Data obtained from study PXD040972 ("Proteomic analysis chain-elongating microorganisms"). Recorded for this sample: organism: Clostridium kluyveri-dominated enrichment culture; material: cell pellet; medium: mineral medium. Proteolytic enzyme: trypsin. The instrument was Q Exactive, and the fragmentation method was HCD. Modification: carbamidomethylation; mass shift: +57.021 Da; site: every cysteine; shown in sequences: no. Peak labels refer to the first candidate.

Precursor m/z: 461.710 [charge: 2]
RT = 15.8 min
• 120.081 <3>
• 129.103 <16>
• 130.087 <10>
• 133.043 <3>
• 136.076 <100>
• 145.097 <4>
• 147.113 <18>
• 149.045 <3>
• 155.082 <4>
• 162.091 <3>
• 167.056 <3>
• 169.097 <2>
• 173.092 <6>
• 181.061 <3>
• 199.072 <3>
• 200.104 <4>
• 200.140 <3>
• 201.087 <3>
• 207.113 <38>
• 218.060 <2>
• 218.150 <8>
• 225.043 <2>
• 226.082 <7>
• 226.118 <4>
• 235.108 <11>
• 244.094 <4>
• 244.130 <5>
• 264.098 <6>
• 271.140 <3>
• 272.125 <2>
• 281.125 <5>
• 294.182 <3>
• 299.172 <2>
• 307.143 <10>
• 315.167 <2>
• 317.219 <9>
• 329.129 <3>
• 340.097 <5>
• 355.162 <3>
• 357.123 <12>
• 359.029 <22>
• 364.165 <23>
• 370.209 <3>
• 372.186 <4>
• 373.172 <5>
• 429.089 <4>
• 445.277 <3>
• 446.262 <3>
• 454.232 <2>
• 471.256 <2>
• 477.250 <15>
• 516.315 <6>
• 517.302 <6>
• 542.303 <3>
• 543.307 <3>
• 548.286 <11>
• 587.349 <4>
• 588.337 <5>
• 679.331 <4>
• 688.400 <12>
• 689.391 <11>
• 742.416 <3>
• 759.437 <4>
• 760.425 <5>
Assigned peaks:
ion	m/z
y1-H2O	129.103
y1-NH3	130.087
imm(C(cam))	133.043
y1	147.113
b2-H2O	226.082
b2	244.094
y2	307.143
b3-H2O	357.123
y3	364.165
y4	477.250
y5	548.286
y6	679.331
Best hit: ENMAIGCK
Certainty: very strong
Modifications: only the fixed ones
Elemental formula: C36H63N11O13S2
Monoisotopic mass: 921.4048 Da
Matched intensity: 27%
Bond coverage: 6 of 7
Neutral mass: 921.405 Da
Order not shown by the fragments: E1-N2